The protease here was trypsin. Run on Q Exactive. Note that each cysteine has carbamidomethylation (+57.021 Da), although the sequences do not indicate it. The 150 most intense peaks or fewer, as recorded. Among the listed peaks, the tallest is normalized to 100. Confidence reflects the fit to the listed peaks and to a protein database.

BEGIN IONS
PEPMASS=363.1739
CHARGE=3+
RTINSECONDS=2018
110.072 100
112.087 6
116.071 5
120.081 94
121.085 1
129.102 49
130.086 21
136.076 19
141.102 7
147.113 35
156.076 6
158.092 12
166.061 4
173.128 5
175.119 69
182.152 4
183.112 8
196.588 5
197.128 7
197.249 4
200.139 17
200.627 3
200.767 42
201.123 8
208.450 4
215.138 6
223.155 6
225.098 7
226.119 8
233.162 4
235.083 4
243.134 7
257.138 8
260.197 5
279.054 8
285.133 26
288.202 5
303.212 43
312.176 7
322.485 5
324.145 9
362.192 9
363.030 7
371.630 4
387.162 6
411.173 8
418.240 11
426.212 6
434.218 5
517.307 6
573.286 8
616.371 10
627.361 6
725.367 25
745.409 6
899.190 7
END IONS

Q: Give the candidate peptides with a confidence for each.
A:
* HFTEFNHR	probable, 85%
* another sequence or form	unlikely, 15%

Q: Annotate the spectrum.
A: {"175.119": "y1", "312.176": "y2", "573.286": "y4", "285.133": "b2", "158.092": "y1-17", "257.138": "a2", "110.072": "imm(H)", "112.087": "imm(R-17)", "120.081": "imm(F)", "121.085": "imm(F) 13C"}

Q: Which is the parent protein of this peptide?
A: Galectin (408848, A0A7M7R6Q6), residues 115 to 122.

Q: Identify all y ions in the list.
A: y1, y2 and y4.

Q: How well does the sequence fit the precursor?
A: The mass error is +0.3 ppm, as the calculated m/z is 363.1738.